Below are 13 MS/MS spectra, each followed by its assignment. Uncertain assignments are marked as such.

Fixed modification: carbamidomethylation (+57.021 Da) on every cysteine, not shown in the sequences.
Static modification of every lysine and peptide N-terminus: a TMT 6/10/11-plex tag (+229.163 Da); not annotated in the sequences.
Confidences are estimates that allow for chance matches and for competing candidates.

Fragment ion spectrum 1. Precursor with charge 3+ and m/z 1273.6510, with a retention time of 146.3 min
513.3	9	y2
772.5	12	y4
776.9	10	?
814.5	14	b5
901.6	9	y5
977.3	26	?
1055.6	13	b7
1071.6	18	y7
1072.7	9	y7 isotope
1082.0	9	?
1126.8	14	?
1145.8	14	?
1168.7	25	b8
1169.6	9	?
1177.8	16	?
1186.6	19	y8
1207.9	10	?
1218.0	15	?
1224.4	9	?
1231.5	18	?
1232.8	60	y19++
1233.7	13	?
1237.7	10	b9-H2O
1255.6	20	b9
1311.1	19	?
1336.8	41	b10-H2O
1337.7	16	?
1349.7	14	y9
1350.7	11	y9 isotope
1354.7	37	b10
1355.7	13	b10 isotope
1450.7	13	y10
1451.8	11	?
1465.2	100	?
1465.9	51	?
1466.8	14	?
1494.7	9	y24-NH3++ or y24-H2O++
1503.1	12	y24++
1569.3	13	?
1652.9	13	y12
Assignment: LNQNDQLLSVPDVIN[Deamidated]CLTTTYDGLEQMHK (medium, 65%) or LNQNDQLLSVPDVINCLTTTYDGLEQMHK selected as M+1 (very low, 10%)
The 1 Da shift has two readings: isotope or deamidation.
Precursor neutral mass: 3817.931 Da

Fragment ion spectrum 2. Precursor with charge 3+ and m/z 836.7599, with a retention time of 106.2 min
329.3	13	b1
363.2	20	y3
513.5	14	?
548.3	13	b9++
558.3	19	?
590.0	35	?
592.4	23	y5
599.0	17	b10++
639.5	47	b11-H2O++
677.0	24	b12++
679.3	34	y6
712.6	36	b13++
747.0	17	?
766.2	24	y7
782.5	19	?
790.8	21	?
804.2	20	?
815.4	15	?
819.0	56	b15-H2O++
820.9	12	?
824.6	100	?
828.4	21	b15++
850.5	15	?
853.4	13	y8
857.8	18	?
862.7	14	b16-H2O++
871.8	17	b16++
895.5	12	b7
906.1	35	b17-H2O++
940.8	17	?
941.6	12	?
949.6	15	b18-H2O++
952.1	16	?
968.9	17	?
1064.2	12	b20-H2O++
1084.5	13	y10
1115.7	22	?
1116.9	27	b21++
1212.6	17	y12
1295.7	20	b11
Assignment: VPPTTAVEATVGACASSSTQSTR selected as M+1 (fairly high, 90%)
Calculated mass: 2506.2536 Da
Bond coverage: 13 of 22
Protein: Low-density lipoprotein receptor-related protein 12 (LRP12, Q9Y561)
Precursor neutral mass: 2507.258 Da (M+1 peak)
Stretches of unproven order: P2-V7, E8-A9, C14-A15, T19-Q20, T22-R23

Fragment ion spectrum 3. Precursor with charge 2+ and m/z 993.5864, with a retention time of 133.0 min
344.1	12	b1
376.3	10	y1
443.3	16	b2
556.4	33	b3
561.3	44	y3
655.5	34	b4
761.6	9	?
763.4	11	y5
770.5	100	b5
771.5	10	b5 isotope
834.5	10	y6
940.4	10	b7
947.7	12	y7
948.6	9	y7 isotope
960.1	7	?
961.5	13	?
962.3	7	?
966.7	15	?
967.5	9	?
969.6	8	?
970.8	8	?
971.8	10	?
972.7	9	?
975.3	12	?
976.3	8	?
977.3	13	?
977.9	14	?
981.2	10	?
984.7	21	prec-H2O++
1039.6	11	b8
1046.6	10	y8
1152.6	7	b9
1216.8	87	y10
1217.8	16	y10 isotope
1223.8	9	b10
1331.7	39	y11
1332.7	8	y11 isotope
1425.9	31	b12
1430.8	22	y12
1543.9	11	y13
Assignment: NVIVN[Deamidated]GLVLASDGQK (high, 99%)
Calculated mass: 1985.1563 Da
Precursor error: +1.0 ppm
Bond coverage: 11 of 14
Protein: Isoleucine--tRNA ligase, cytoplasmic (IARS1, P41252)
Precursor neutral mass: 1985.158 Da
Stretches of unproven order: G6-L7, S11-D12, G13-Q14

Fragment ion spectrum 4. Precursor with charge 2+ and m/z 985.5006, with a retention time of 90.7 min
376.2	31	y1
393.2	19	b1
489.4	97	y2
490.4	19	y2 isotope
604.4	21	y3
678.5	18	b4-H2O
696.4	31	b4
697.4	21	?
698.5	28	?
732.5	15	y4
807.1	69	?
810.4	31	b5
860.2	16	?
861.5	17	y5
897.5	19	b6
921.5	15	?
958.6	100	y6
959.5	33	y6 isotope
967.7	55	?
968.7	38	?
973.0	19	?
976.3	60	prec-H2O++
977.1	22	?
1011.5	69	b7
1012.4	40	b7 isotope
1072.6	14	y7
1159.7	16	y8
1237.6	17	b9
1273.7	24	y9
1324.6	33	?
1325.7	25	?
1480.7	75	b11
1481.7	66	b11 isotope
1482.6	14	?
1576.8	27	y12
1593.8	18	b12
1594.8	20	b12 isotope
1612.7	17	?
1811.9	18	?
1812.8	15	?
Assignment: YSSENSNPEQDLK selected as M+1 (high, 99%)
Calculated mass: 1967.9842 Da
Bond coverage: 10 of 12
Precursor neutral mass: 1968.987 Da (M+1 peak)
Stretches of unproven order: S2-E4

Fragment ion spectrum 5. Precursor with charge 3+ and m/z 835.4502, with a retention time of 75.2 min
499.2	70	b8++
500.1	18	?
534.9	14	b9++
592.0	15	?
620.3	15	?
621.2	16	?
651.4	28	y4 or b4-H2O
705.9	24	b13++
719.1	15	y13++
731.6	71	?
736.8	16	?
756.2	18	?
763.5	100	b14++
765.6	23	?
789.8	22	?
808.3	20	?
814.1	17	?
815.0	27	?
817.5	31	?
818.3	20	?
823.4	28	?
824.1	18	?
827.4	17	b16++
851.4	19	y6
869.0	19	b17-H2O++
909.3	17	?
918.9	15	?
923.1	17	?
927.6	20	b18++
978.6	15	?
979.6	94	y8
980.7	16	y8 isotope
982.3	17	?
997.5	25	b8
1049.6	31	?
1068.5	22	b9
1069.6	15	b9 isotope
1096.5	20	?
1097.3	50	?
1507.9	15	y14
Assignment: RPVSGVGDAPGTSN[Deamidated]GATVSSTK (fairly high, 90%)
Calculated mass: 2503.3284 Da
Precursor error: +0.2 ppm
Bond coverage: 6 of 21
Protein: Zinc finger protein 592 (ZNF592, Q92610)
Precursor neutral mass: 2503.329 Da
Stretches of unproven order: R1-D8, P10-S13, G15-A16, T17-V18, S19-K22

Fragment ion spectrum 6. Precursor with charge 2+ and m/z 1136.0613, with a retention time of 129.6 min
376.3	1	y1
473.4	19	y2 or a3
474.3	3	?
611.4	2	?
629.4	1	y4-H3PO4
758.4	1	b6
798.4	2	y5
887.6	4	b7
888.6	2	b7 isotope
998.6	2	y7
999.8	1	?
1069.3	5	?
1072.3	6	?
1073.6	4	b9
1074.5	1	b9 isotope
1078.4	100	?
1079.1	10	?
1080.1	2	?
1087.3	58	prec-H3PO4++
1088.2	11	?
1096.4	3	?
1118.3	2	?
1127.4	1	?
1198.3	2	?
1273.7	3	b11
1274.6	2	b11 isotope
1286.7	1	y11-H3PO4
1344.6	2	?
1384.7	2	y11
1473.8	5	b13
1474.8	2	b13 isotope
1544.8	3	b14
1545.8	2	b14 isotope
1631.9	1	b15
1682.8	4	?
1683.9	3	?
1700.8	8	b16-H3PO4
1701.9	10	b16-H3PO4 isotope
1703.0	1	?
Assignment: ASLGSLEGEAEAEASS[Phospho]PK (fairly high, 95%)
Calculated mass: 2270.1085 Da
Precursor error: -0.2 ppm
Bond coverage: 8 of 17
Protein: Neuroblast differentiation-associated protein AHNAK (AHNAK, Q09666)
Precursor neutral mass: 2270.108 Da
Stretches of unproven order: A1-L6, G8-E9, A10-E11, A12-E13, S16-P17

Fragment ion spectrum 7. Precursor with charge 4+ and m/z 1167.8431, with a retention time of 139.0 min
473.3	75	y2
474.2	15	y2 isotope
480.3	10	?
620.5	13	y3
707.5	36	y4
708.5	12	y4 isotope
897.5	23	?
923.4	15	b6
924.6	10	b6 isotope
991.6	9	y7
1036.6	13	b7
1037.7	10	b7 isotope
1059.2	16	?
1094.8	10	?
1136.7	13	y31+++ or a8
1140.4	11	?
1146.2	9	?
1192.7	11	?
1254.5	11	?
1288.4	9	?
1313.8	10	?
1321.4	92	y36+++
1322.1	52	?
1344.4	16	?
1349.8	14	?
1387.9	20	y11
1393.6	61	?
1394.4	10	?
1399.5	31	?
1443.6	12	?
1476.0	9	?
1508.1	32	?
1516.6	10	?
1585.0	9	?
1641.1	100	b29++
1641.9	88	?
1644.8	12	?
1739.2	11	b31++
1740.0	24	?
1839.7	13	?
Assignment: TECSTDLQPPEGVPTSQAESHSGPLNSMIPVSLGQVSFPK selected as M+1 (low, 45%) or TECSTDLQPPEGVPTSQAESHSGPLN[Deamidated]SMIPVSLGQVSFPK (very low, 5%) or TECSTDLQ[Deamidated]PPEGVPTSQAESHSGPLNSMIPVSLGQVSFPK (very low, 5%)
The 1 Da shift has two readings: isotope or deamidation.
Precursor neutral mass: 4667.343 Da (M+1 peak)

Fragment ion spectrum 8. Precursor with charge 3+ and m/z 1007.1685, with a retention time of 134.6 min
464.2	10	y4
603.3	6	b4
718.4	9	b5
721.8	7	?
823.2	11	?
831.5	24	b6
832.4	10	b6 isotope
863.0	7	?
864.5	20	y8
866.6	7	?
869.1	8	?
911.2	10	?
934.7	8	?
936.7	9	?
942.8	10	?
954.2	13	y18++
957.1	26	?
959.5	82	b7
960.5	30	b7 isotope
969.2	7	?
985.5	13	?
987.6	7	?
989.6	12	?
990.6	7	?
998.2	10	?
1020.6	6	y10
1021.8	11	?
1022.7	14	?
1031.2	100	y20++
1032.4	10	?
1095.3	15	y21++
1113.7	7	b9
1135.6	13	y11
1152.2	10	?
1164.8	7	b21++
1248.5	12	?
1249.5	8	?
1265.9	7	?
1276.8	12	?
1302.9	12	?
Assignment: SGTQDIQPGPLFN[Deamidated]NNADGVATDITSTR (very low, 30%) or SGTQDIQPGPLFNN[Deamidated]NADGVATDITSTR (very low, 30%) or SGTQDIQPGPLFNNN[Deamidated]ADGVATDITSTR (very low, 20%)
The fragments leave the site open.
Protein: Zinc finger CCCH-type antiviral protein 1 (ZC3HAV1, Q7Z2W4)
Precursor neutral mass: 3018.484 Da

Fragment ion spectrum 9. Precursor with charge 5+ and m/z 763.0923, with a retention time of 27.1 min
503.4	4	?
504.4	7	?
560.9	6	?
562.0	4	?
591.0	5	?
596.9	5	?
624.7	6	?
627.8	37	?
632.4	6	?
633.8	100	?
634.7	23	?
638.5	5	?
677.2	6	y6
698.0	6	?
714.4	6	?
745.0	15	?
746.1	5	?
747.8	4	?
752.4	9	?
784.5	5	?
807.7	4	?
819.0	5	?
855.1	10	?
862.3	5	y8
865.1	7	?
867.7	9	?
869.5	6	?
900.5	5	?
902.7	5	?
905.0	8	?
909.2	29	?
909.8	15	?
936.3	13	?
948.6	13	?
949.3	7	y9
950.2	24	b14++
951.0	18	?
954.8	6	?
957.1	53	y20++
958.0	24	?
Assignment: SHCHRPQSSGCCSQPSGGSSCCGGGSGQHSGGCC selected as M+1 (fairly high, 85%)
Calculated mass: 3809.4286 Da
Bond coverage: 4 of 33
Precursor neutral mass: 3810.425 Da (M+1 peak)
Stretches of unproven order: S1-Q14, P15-G25, G27-Q28, H29-C34

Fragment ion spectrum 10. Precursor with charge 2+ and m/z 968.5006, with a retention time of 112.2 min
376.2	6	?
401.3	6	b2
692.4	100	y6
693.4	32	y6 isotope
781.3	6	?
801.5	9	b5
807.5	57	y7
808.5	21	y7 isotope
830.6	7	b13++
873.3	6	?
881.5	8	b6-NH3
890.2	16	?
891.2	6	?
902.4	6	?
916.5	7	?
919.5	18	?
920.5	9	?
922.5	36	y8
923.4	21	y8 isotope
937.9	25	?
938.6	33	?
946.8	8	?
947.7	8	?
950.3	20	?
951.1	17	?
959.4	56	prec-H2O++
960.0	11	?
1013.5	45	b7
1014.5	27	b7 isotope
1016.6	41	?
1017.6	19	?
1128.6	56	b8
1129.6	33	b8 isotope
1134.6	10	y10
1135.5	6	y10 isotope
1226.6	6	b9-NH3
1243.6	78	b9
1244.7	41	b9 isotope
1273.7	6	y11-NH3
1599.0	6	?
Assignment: GNPFRPDDDGIFVTR selected as M+1 (high, 99%)
Calculated mass: 1933.9849 Da
Bond coverage: 6 of 14
Protein: Erbin (ERBIN, Q96RT1)
Precursor neutral mass: 1934.987 Da (M+1 peak)
Stretches of unproven order: G1-N2, P3-R5, P6-D7, G10-V13, T14-R15

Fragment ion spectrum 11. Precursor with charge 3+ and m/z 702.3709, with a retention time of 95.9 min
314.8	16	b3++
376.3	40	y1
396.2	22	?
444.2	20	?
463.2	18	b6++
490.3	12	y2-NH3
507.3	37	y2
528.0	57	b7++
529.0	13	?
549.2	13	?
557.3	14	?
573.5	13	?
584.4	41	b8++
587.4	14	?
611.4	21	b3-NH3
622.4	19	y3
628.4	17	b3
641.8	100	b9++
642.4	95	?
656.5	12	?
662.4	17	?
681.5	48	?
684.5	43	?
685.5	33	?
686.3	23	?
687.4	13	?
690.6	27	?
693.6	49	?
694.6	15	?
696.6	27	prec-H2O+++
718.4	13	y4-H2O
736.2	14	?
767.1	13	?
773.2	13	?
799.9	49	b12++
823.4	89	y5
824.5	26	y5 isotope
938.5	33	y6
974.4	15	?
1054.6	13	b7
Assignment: RIEPAEELN[Deamidated]SNDMK (high, 98%)
Calculated mass: 2104.0876 Da
Precursor error: +1.5 ppm
Bond coverage: 8 of 13
Protein: Proliferation marker protein Ki-67 (MKI67, P46013)
Precursor neutral mass: 2104.091 Da
Stretches of unproven order: R1-E3, P4-E6, S10-N11

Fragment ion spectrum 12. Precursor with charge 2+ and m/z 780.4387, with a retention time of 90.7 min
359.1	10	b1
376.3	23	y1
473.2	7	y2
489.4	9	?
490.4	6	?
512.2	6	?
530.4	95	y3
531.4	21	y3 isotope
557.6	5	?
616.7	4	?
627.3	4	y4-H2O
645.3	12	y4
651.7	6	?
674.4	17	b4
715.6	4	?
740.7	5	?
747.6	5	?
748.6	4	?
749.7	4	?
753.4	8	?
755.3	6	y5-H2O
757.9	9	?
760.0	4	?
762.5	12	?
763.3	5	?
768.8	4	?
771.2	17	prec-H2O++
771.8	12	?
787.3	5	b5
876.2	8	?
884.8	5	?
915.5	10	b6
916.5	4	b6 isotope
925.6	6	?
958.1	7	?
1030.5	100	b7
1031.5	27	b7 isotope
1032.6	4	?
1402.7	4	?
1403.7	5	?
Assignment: ESVELQN[Deamidated]GPK (high, 99%)
Calculated mass: 1558.8608 Da
Precursor error: +1.3 ppm
Bond coverage: 7 of 9
Protein: Choline/ethanolamine transporter FLVCR1 (FLVCR1, Q9Y5Y0)
Precursor neutral mass: 1558.863 Da
Stretches of unproven order: S2-E4

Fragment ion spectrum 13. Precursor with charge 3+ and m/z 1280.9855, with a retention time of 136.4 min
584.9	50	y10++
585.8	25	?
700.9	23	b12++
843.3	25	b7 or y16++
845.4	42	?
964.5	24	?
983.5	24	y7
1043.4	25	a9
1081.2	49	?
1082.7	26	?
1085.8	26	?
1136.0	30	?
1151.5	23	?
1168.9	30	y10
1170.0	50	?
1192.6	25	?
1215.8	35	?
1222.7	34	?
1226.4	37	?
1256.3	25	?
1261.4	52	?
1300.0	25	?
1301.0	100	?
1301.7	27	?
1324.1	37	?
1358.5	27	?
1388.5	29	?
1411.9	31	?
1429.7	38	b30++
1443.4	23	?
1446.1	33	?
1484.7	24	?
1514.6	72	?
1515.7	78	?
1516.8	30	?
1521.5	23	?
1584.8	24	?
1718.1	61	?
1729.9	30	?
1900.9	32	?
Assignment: GAQAGTQVEEAEAEAVAVASGTAGGDDGGASGRPLPK selected as M+1 (low, 60%)
Precursor neutral mass: 3839.935 Da (M+1 peak)

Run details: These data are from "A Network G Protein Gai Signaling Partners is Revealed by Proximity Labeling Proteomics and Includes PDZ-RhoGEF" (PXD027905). Material from Homo sapiens was analysed. The study used BioID2 proximity labeling in intact cells to find proteins that selectively interact with the GTP-bound (active) form of Gαi1. Biotinylated proteins from cells expressing BioID2-tagged Gαi1 constructs, including a constitutively active mutant, were compared by TMT 10-plex quantitative proteomics. All conditions are multiplexed in one pooled, fractionated sample. Digestion protease: trypsin. Instrument and fragmentation method: Orbitrap Fusion, CID. Expect fragment mass errors of up to 0.5 m/z.